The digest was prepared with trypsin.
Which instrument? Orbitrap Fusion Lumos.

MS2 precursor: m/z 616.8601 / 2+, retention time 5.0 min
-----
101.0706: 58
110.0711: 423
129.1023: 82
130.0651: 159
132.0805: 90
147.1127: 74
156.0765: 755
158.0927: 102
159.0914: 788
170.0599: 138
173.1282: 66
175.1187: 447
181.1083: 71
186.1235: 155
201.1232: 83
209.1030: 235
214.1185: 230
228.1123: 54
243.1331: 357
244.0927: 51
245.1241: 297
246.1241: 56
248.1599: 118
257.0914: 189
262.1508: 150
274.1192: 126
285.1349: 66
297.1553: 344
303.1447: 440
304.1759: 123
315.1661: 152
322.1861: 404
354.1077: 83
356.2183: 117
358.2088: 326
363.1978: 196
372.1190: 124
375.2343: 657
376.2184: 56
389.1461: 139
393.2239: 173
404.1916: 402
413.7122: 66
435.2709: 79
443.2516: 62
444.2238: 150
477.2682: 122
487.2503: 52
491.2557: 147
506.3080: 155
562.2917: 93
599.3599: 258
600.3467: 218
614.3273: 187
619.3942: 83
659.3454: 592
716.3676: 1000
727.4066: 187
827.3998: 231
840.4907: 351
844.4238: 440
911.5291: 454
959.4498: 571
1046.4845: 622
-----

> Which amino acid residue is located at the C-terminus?
K, lysine.

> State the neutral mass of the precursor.
M = (m/z − 1.00728) × 2 = 1231.706 Da.

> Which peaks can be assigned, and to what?
y1 +K 147.1127
y2 +T 248.1599
y3 +Q 376.2184
y4 +T 477.2682
y5 +H 614.3273
y6 +L 727.4066
y7 +L 840.4907
y8 +A 911.5291
b3 +LAH 322.1861
b4 +A 393.2239
b5 +L 506.3080
b6 +L 619.3942
y1-H2O 129.1023
y3-H2O 358.2088
b3-H2O 304.1759
internal HALL 435.2709
Q immonium 101.0706
H immonium 110.0711

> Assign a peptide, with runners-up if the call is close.
LAHALLHTQTK
Probability: 99%
Alternative assignments: none close

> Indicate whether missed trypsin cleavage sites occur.
Count: 0.

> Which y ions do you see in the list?
y1, y2, y3, y4, y5, y6, y7 and y8.

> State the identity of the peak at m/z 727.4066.
The peak at m/z 727.4066 is y6: the last 6 residues (LHTQTK), charge 1+.